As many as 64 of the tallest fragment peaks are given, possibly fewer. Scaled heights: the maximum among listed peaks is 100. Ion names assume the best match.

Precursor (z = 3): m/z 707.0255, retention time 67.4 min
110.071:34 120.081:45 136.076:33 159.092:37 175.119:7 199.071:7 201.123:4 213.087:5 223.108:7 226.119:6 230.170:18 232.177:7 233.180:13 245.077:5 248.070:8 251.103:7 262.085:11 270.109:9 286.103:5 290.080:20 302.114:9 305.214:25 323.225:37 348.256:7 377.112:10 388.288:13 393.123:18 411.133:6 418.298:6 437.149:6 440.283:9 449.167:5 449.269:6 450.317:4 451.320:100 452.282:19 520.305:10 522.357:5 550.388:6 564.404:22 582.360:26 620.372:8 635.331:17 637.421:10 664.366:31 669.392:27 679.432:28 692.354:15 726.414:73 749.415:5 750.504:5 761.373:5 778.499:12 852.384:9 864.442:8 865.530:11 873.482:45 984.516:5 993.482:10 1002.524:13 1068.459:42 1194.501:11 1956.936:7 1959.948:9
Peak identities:
m/z 451.320: y_1 +K(tmtpro)
m/z 564.404: y_2 +I
m/z 679.432: y_3 +D
m/z 778.499: y_4 +V
m/z 865.530: y_5 +S
m/z 449.269: b_2 +(tmtpro)-GS
m/z 520.305: b_3 +A
m/z 635.331: b_4 +D
m/z 692.354: b_5 +G
m/z 852.384: b_6 +C(cam)
m/z 1068.459: b_8 +TD
m/z 377.112: int C(cam)TD
m/z 159.092: imm W
m/z 305.214: cleaved tag
Shortlist: {"(tmtpro)-GSADGC(cam)TDWSVDIK(tmtpro)": "99%"}
PTMs: a TMTpro tag on the N-terminus, carbamidomethylation on C6 and a TMTpro tag on K14
Mass error: -0.1 ppm
Explained intensity: 33%
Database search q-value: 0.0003
Organism: Rattus norvegicus
Observed mass: 2118.055 Da
Order not shown by the fragments: G1-S2, T7-D8

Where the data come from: Organism: Rattus norvegicus. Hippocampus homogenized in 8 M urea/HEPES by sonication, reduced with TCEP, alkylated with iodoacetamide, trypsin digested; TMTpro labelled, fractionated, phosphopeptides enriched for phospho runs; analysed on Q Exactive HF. The digesting enzyme was trypsin. Spectra from Q Exactive HF.